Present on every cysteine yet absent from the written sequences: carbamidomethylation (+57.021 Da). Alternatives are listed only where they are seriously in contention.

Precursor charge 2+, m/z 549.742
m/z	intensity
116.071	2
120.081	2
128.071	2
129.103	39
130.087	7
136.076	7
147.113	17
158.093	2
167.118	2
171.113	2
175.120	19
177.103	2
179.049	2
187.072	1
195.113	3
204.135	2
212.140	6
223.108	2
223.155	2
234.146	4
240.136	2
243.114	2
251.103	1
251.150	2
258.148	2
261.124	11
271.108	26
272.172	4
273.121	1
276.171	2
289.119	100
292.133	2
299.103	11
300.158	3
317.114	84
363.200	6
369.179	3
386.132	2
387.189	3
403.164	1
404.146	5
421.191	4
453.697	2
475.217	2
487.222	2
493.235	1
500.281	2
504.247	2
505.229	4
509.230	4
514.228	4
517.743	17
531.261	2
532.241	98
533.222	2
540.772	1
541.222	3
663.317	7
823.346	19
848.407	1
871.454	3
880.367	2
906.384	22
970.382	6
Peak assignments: 158.09 -> y1-NH3; 175.12 -> y1; 212.14 -> b2-CH4SO; 273.12 -> y2-NH3; 421.19 -> y3; 517.74 -> parent-CH4SO(2+); 663.32 -> y5; 823.35 -> y6; 906.38 -> y7-CH4SO; 970.38 -> y7
Best candidate: KM[+15.9949]CIEMDR [0.90]
Modified residues: oxidation on M2
Theoretical neutral mass: 1097.4668 Da
Intensity explained: 17%
Backbone bonds with an ion: 5 of 7

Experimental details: This one is from Bombyx mori. Conditions of this sample: material: whole animal; time: pupa, day 3 post-pupation; stage: pupa. The protease here was trypsin. Acquisition details: instrument Orbitrap Exploris 480, fragmentation HCD.